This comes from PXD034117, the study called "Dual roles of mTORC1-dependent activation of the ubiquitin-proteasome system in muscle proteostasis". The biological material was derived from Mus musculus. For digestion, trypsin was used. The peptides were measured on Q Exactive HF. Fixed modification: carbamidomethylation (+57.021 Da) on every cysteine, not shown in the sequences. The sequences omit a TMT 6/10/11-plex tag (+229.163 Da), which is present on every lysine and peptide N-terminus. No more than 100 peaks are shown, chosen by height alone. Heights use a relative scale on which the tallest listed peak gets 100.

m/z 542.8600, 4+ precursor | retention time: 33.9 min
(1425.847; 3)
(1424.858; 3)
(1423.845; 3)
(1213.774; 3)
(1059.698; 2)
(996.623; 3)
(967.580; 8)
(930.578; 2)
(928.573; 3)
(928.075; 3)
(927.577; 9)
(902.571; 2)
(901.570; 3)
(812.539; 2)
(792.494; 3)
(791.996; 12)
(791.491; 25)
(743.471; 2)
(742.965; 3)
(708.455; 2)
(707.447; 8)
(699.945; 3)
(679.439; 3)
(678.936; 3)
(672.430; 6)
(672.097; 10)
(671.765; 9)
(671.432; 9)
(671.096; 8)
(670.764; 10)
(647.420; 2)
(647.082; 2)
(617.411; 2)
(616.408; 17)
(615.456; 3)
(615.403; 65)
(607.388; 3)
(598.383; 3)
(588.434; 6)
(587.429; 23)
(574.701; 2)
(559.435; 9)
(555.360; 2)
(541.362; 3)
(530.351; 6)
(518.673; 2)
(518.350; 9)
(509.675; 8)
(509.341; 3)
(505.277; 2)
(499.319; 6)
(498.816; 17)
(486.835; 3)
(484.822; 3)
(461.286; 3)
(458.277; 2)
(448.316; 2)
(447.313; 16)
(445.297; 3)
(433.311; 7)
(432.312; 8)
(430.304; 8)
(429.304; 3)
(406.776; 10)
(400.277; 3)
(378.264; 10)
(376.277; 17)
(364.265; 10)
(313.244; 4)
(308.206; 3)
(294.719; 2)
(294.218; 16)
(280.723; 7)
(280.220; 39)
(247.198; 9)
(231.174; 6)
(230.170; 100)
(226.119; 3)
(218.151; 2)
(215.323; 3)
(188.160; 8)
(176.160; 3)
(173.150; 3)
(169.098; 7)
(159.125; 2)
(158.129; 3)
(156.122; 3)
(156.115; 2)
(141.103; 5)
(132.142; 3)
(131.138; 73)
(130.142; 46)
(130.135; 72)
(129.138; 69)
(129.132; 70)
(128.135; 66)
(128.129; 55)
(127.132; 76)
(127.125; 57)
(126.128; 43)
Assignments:
126.128: reporter
127.125: reporter
127.132: reporter
128.129: reporter
128.135: reporter
129.132: reporter
129.138: reporter
130.135: reporter
130.142: reporter
131.138: reporter
132.142: reporter isotope
141.103: int PA-CO
169.098: int PA
226.119: int PAG
230.170: intact tag
231.174: intact tag isotope
294.218: b1++
294.719: b1++ isotope
308.206: y4++
376.277: y1+
378.264: b3++
406.776: b4++
429.304: y2-H2O+
445.297: int SK
447.313: y2+
448.316: y2+ isotope
486.835: y5++
498.816: b6++
499.319: b6++ isotope
518.350: y3+
518.673: b9+++
530.351: y6++
555.360: b7++
559.435: a1+
574.701: b11+++
587.429: b1+
588.434: b1+ isotope
598.383: b12+++
615.403: y4+
616.408: y4+ isotope
617.411: y4+ 2nd isotope
678.936: y9++
679.439: y9++ isotope
707.447: y10++
742.965: y11++
743.471: y11++ isotope
791.491: y12++
791.996: y12++ isotope
792.494: y12++ 2nd isotope
812.539: b4+
996.623: b6+
1059.698: y6+
Candidate peptides:
#1 KPAGPSISKPAAK: 90%
PTMs: only the fixed ones
Molecular formula: C88[13C]16H178N20[15N]4O24
Explained intensity: 81%
Cleavages seen: 11 of 12
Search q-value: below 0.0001
Source protein: Myosin light chain 6B (Myl6b, Q8CI43)
Protein's organism: Mus musculus
Neutral mass: 2167.411 Da
Order taken from the database: P5-S6